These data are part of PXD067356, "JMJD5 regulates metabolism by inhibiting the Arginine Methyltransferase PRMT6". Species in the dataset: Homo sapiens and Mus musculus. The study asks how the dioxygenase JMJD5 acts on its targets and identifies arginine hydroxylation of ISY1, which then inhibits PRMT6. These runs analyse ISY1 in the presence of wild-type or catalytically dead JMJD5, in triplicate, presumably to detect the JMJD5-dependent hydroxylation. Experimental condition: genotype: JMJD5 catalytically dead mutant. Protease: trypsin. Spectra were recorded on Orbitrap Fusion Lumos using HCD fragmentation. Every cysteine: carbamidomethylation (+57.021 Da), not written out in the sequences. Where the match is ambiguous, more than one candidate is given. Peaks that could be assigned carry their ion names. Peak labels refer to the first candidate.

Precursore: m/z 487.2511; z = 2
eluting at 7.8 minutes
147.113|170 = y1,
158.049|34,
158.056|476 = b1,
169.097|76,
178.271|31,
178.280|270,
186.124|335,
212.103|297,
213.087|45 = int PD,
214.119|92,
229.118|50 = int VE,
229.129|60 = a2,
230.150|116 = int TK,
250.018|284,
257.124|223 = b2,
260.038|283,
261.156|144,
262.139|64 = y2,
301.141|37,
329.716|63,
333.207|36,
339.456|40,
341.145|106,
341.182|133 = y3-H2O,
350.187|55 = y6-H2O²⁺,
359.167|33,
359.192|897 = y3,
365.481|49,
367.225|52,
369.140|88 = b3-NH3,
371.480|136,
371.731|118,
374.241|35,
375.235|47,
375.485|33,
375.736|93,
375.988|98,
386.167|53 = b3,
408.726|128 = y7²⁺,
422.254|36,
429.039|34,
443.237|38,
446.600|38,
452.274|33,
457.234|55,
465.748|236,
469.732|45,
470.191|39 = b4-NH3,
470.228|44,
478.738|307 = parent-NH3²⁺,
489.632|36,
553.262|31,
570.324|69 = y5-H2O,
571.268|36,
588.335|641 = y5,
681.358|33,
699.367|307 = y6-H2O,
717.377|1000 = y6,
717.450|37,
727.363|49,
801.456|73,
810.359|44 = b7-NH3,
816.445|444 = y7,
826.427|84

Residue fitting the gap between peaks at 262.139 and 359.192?
A residue mass of 97.053, that of proline (P), matches the observed gap of 97.053.

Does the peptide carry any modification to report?
Yes. To report: carbamylation on the N-terminus.

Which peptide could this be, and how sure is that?
(carb)-NVETKPDK
Estimated probability: 0.90

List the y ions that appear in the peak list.
y1, y2, y3, y5, y6 and y7.